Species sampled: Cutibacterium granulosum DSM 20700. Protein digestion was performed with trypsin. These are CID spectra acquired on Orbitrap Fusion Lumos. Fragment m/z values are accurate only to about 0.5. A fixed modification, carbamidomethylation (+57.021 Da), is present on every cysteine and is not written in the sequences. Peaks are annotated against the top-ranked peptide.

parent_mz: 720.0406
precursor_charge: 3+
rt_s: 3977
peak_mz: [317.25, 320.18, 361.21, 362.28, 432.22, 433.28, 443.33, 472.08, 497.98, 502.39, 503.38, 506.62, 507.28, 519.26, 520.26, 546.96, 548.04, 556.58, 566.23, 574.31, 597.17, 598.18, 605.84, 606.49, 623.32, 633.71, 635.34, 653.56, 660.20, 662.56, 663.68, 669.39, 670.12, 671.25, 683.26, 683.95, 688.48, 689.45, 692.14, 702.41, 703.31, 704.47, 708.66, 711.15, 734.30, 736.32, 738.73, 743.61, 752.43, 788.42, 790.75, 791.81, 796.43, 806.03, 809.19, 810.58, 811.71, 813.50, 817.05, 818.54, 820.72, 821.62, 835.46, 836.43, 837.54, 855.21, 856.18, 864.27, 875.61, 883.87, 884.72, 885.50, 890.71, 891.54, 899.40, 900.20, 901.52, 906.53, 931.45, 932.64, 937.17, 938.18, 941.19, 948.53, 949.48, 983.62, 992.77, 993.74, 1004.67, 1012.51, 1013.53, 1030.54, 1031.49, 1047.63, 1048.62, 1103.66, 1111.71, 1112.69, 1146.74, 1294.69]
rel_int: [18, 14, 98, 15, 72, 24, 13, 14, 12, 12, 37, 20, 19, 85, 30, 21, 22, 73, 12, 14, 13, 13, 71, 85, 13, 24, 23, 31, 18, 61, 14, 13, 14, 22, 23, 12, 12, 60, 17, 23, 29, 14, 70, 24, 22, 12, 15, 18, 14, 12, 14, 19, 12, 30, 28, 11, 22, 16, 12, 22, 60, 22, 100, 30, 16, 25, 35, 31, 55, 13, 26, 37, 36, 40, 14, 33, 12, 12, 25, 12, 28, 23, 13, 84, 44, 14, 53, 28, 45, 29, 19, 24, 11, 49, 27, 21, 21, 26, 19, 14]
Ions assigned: 361.21 -> y2; 432.22 -> y3; 519.26 -> y4; 835.46 -> y7; 948.53 -> y8; 1047.63 -> y9; 1146.74 -> y10; 708.66 -> y14²⁺; 906.53 -> y18²⁺; 671.25 -> b6; 813.50 -> b8; 1012.51 -> b11; 1111.71 -> b12; 556.58 -> b12²⁺; 605.84 -> b13²⁺; 662.56 -> b14²⁺; 820.72 -> b17²⁺; 864.27 -> b18²⁺; 899.40 -> b19²⁺; 992.77 -> b20²⁺; 702.41 -> y6-H2O; 1030.54 -> y9-NH3; 796.43 -> b8-NH3; 890.71 -> b19-H2O²⁺; 362.28 -> y2+i; 433.28 -> y3+i; 520.26 -> y4+i; 836.43 -> y7+i; 949.48 -> y8+i; 1013.53 -> b11+i; 1031.49 -> y9-NH3+i; 1048.62 -> y9+i
What it could be:
* QFAPQVAAAGAVVIDNSSAWR (confidence 99%)
Modifications: none | Chemical formula: C96H148N28O29 | Theoretical neutral mass: 2157.0967 Da | Precursor mass error: +1.5 ppm | Cleavages seen: 12 of 20 | Protein: Aspartate-semialdehyde dehydrogenase (asd, U1EYL2) | Taxon: Cutibacterium granulosum | Measured neutral mass: 2157.100 Da | Order not fixed by the main ion series: Q1-A3, P4-V6, A9-A11, D15-S17